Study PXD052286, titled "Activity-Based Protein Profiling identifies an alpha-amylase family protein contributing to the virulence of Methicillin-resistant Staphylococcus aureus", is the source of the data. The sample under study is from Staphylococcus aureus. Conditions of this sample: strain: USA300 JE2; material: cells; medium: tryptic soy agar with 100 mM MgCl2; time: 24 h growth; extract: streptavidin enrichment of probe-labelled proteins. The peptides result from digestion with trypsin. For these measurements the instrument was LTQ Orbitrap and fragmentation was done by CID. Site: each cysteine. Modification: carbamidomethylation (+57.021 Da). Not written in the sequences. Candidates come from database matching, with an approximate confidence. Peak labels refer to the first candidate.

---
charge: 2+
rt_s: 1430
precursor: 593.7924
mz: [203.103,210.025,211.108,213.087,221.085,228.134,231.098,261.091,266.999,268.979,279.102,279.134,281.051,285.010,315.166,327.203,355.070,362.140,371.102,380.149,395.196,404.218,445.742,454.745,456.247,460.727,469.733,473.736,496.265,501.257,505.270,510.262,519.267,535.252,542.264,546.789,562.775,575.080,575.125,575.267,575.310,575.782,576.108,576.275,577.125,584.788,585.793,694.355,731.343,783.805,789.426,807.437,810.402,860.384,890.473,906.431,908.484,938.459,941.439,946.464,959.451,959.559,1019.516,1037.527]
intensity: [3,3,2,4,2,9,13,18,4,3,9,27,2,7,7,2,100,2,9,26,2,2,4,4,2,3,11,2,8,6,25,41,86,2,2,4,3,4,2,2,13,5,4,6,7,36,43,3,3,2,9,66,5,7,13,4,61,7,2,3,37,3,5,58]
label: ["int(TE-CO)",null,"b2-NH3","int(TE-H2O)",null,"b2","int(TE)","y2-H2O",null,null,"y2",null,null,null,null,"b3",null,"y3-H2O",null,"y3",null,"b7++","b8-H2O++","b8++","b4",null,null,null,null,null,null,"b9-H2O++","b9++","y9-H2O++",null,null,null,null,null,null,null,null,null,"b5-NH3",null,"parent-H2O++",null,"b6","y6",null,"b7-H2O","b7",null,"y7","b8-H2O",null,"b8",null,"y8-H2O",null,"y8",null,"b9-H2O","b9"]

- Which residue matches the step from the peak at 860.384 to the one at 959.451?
  The match is valine (V): gap 99.067, residue mass 99.068.

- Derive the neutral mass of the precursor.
  M = (m/z − 1.00728) × 2 = 1185.570 Da.

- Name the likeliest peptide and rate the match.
  VQVEHTITEM 99%

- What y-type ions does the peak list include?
  y2, y3, y6, y7 and y8.

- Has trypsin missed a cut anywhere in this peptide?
  None.